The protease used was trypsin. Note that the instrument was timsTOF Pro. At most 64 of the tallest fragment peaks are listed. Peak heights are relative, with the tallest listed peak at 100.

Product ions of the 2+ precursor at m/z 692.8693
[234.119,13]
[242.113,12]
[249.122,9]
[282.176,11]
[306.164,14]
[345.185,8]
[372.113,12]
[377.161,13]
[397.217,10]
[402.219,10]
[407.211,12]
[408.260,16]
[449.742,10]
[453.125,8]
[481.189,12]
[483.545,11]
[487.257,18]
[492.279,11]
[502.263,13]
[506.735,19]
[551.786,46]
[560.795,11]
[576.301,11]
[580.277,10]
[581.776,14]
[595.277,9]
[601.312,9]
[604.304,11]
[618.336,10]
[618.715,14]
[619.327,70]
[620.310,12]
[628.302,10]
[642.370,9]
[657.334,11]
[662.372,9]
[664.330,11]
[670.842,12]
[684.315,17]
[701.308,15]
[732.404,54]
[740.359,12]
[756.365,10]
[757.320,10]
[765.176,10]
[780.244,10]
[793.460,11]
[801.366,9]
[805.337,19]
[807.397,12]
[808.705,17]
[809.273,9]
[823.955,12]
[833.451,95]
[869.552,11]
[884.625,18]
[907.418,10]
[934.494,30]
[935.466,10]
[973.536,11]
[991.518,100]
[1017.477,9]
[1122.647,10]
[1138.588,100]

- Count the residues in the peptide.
  12 residues.

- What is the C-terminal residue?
  The residue is arginine (R).

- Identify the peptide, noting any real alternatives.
  FVFGTTLEAIMR [99%]

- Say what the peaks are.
  1138.588 y10 | 991.518 y9 | 833.451 y7 | 619.327 y5 | 732.404 y6 | 934.494 y8 | 487.257 y9-H2O++ | 560.795 y10-H2O++ | 402.219 y3-NH3 | 601.312 y5-H2O

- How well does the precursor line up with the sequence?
  The calculated m/z equals 692.8683; accordingly, the error equals +1.4 ppm.

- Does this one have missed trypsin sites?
  None.

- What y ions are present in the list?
  y5, y6, y7, y8, y9 and y10.